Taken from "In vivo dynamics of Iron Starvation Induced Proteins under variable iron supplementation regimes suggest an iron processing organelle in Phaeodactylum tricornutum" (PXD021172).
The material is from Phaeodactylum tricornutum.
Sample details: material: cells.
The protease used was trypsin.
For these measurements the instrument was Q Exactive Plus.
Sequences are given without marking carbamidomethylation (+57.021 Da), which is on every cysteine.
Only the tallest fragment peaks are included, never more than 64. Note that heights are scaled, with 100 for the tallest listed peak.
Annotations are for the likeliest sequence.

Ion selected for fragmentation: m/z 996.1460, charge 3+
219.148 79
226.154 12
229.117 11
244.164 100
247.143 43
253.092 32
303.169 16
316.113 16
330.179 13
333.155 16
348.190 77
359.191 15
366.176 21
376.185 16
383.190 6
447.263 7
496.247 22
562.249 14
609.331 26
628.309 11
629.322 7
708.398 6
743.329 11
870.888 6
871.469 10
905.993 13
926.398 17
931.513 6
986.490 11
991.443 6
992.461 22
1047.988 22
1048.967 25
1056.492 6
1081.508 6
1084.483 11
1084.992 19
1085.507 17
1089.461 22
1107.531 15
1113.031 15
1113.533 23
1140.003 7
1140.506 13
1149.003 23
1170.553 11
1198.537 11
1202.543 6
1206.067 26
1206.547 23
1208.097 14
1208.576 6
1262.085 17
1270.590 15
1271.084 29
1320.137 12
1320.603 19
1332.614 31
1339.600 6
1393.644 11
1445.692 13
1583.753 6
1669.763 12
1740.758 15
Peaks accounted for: 244.16 y2; 219.15 internal VF-CO; 348.19 b3; 247.14 internal VF; 253.09 internal HD; 1332.61 y11; 1271.08 y22++ iso1; 609.33 y5; 1206.07 y21++; 1113.53 y19++ iso1; 992.46 y17++; 496.25 y4; 1047.99 y18-NH3++; 366.18 internal LHD; 1262.09 y22-NH3++; 316.11 internal EAD; 376.19 internal FVE; 1270.59 y22++; 359.19 y3; 1113.03 y19++; 1445.69 y12; 330.18 b3-H2O; 1140.51 b20++ iso1; 226.15 y2-H2O; 1320.14 y23++; 1393.64 y24++; 229.12 internal VE; 1170.55 y20++; 986.49 y8; 871.47 y7; 629.32 b6-H2O; 1140.00 b20++; 447.26 b4; 708.40 y6; 1056.49 y18++
Hits:
#1 TVFVEADIQGEQSHLSCVDYVLHDPK, probability 0.99
Calculated monoisotopic mass: 2985.4178 Da; Matched intensity: 68%; Cleavages seen: 17 of 25; Protein match: ABC transporter domain-containing protein (PHATRDRAFT_27838, B7G0T6); Organism: Phaeodactylum tricornutum; Precursor neutral mass: 2985.416 Da